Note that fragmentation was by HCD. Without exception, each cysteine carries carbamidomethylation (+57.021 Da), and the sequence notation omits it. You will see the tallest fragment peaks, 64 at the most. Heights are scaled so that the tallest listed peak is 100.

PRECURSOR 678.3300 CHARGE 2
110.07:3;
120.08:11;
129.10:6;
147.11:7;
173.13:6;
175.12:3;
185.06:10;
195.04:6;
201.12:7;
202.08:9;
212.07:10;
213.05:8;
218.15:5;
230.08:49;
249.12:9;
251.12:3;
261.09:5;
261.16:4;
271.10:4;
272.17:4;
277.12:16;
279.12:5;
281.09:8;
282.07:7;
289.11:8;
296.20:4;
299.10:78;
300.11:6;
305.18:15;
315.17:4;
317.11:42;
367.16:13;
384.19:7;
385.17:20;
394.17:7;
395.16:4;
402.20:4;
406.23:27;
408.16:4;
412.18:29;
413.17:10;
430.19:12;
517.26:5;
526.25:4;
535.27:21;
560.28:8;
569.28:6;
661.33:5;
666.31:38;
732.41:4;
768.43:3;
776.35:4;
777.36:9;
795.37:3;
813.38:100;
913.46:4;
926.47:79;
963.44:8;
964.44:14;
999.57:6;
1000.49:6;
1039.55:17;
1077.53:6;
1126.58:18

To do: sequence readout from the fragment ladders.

Neutral precursor mass: 1354.645 Da, from m/z 678.3300 at charge 2+.

y-ion ladder, read starting at the C-terminus, from H2O plus a proton (19.018):
y1 147.11: +128.09 = K
y2 218.15: +71.04 = A
y3 305.18: +87.03 = S
y4 406.23: +101.05 = T
y5 535.27: +129.04 = E
y6 666.31: +131.04 = M
y7 813.38: +147.07 = F
y8 926.47: +113.09 = L/I
y9 1039.55: +113.08 = L/I
y10 1126.58: +87.03 = S
Step from the final y ion to the whole peptide (MH+): 229.07 = a gap, perhaps D + N

Series: b; read from: N-terminus; start: a proton (1.007):
b2 230.08: +229.07 = a gap, perhaps D + N
b3 317.11: +87.03 = S
b4 430.19: +113.08 = L/I

Combined: {229.07}SLLFMETSAK. These steps give only the mass of each gap. Mass does not tell L from I, so L stands for either.

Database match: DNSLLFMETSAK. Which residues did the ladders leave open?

DN accounts for the 229.07 gap (calc. 229.070).
Calculated mass 1354.644 Da; observed 1354.645 Da.

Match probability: 0.99
Fragment assignments: 120.08 immonium F, 129.10 y1-H2O, 147.11 y1, 201.12 y2-NH3, 202.08 a2, 212.07 b2-H2O, 213.05 b2-NH3, 218.15 y2, 230.08 b2, 251.12 int FM-CO, 261.09 int ME, 261.16 int LF, 279.12 int FM, 289.11 a3, 299.10 b3-H2O, 305.18 y3, 315.17 int NSL, 317.11 b3, 402.20 a4, 406.23 y4, 408.16 int FME, 412.18 b4-H2O, 413.17 b4-NH3, 430.19 b4, 517.26 y5-H2O, 526.25 b5-NH3, 535.27 y5, 666.31 y6, 795.37 y7-H2O, 813.38 y7, 926.47 y8, 1039.55 y9, 1126.58 y10